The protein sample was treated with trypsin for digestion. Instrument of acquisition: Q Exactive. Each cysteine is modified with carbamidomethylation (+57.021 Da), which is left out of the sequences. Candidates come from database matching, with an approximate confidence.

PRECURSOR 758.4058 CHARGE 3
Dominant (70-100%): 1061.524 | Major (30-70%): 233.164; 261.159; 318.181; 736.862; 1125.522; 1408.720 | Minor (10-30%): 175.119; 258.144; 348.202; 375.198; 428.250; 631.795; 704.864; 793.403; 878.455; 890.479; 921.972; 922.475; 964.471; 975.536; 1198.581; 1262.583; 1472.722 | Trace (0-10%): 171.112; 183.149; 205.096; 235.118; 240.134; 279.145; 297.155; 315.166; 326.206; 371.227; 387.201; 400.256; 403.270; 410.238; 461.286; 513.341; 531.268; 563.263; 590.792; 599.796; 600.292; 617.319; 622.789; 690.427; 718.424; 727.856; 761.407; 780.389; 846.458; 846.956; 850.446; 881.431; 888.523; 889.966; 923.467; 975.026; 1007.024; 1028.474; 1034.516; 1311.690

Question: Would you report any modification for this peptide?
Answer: Yes, list oxidation on M13.

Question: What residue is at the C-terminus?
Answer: R, that is, arginine.

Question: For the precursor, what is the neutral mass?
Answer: Using (m/z − 1.00728) × 3, the mass is 2272.196 Da.

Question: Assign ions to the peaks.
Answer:
* 175.119 = y_1 +R
* 375.198 = y_3 +AE
* 617.319 = y_5 +IE
* 780.389 = y_6 +Y
* 881.431 = y_7 +T
* 1028.474 = y_8 +M(ox)
* 1125.522 = y_9 +P
* 563.263 = y_9(2+)
* 1262.583 = y_10 +H
* 631.795 = y_10(2+)
* 1472.722 = y_12 +PI
* 736.862 = y_12(2+)
* 793.403 = y_13(2+) +L
* 878.455 = y_15(2+) +GL
* 921.972 = y_16(2+) +S
* 1007.024 = y_18(2+) +GL
* 261.159 = b_2 +LF
* 318.181 = b_3 +G
* 600.292 = y_5-NH3
* 964.471 = y_8-CH4SO
* 1061.524 = y_9-CH4SO
* 531.268 = y_9-CH4SO(2+)
* 1198.581 = y_10-CH4SO
* 599.796 = y_10-CH4SO(2+)
* 622.789 = y_10-H2O(2+)
* 1408.720 = y_12-CH4SO
* 704.864 = y_12-CH4SO(2+)
* 727.856 = y_12-H2O(2+)
* 761.407 = y_13-CH4SO(2+)
* 846.458 = y_15-CH4SO(2+)
* 975.026 = y_18-CH4SO(2+)
* 233.164 = a_2
* 171.112 = int GL
* 205.096 = int FG
* 235.118 = int HP
* 240.134 = int GLS-H2O
* 258.144 = int GLS
* 315.166 = int GLSG
* 348.202 = int PIH
* 371.227 = int LSGL
* 461.286 = int LPIH
* 846.956 = y_15-CH4SO(2+) M+1
* 922.475 = y_16(2+) M+1
* 975.536 = y_18-CH4SO(2+) M+1

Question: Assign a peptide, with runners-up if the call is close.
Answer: LFGLSGLLPIHPM(ox)TYIEAER (confidence 0.99)

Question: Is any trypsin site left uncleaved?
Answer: None were missed.

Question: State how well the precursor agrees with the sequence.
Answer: That is an error of +1.3 ppm, since the calculated m/z is 758.4048.